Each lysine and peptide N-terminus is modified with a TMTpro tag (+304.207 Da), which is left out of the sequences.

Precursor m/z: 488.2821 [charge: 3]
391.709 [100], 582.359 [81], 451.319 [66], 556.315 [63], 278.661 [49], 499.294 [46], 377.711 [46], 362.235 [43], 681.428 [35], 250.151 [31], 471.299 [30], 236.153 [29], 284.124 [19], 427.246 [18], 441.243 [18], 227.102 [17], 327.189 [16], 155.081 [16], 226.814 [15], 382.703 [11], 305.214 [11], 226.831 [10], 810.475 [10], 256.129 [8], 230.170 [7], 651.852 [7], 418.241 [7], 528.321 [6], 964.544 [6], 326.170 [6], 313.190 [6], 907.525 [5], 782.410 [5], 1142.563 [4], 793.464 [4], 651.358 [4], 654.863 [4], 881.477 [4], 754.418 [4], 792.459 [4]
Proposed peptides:
1. GHGPEVMK: 99%
Mods: only the fixed ones
Elemental formula: C52[13C]14H109N13[15N]4O17S
Intensity explained: 81%
From protein: Apolipoprotein N-acyltransferase (lnt, P61032)
Position in protein: 396-403
Species: Bdellovibrio bacteriovorus
Measured neutral mass: 1461.824 Da
Residues the ladder does not order: none
Interpreted peaks: 451.319: y1 | 582.359: y2 | 681.428: y3 | 810.475: y4 | 907.525: y5 | 964.544: y6 | 362.235: b1 | 499.294: b2 | 250.151: b2++ | 556.315: b3 | 278.661: b3++ | 327.189: b4++ | 782.410: b5 | 391.709: b5++ | 881.477: b6 | 441.243: b6++ | 792.459: y4-H2O | 382.703: b5-H2O++ | 471.299: a2 | 528.321: a3 | 754.418: a5 | 155.081: int(GP) | 227.102: int(PE) | 284.124: int(GPE) | 326.170: int(PEV) | 305.214: tag ion

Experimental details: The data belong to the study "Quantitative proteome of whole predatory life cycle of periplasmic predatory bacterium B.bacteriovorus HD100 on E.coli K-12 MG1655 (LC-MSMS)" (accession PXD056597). Origin (species): Bdellovibrio bacteriovorus HD100. Conditions of this sample: strain: HD100 and K-12 MG1655; material: cell pellet; genotype: wild type; medium: Ca/HEPES buffer. The proteins were cleaved with trypsin. Acquisition was done on Orbitrap Fusion Lumos.